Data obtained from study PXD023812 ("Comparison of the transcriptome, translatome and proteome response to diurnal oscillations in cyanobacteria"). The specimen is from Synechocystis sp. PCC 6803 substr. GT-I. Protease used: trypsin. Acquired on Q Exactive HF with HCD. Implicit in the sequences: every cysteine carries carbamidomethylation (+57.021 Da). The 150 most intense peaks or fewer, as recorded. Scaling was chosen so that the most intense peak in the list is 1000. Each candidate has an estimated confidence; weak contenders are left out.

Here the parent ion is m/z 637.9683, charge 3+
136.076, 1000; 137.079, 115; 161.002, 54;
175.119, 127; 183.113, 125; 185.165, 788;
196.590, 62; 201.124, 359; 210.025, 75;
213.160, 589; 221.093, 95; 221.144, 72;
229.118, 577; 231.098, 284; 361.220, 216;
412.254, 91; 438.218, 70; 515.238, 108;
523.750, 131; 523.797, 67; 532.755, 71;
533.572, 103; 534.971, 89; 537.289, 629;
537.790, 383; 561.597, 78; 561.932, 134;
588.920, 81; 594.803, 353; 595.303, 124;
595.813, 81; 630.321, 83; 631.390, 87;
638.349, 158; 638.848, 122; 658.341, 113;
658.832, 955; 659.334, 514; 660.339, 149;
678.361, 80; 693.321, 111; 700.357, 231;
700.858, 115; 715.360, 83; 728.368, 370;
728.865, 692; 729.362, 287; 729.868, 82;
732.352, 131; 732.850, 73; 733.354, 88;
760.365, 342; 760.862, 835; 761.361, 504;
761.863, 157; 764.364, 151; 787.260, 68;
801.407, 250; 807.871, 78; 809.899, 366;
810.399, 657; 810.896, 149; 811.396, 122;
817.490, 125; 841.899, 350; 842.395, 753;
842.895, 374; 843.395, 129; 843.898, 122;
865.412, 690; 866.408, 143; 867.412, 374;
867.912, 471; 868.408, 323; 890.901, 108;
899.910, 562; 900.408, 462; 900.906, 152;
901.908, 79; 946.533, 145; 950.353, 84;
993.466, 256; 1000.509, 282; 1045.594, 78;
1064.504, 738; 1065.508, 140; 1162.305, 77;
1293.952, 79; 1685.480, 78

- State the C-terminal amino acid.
  Arginine (R).

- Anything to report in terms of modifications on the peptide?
  Yes. To report: oxidation on M5 and deamidation on N8.

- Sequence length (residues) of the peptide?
  Residue count: 17.

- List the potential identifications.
  IDYGM(+15.99)GAN(+0.98)VVNREDVSR - high

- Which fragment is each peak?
  175.119  y_1
361.220  y_3
438.218  y_7++
537.289  y_9++
594.803  y_10++
630.321  y_11++
658.832  y_12++
732.352  y_13++
760.862  y_14++
842.395  y_15++
561.932  y_15+++
899.910  y_16++
229.118  b_2
728.865  y_14-CH4SO++
810.399  y_15-CH4SO++
867.912  y_16-CH4SO++
890.901  y_16-H2O++
201.124  a_2
136.076  imm(Y)
137.079  imm(Y) iso1
537.790  y_9++ iso1
595.303  y_10++ iso1
659.334  y_12++ iso1
729.362  y_14-CH4SO++ iso1
729.868  y_14-CH4SO++ iso2
732.850  y_13++ iso1
733.354  y_13++ iso2
761.361  y_14++ iso1
761.863  y_14++ iso2
810.896  y_15-CH4SO++ iso1
811.396  y_15-CH4SO++ iso2
842.895  y_15++ iso1
843.395  y_15++ iso2
843.898  y_15++ iso3
868.408  y_16-CH4SO++ iso1
900.408  y_16++ iso1
900.906  y_16++ iso2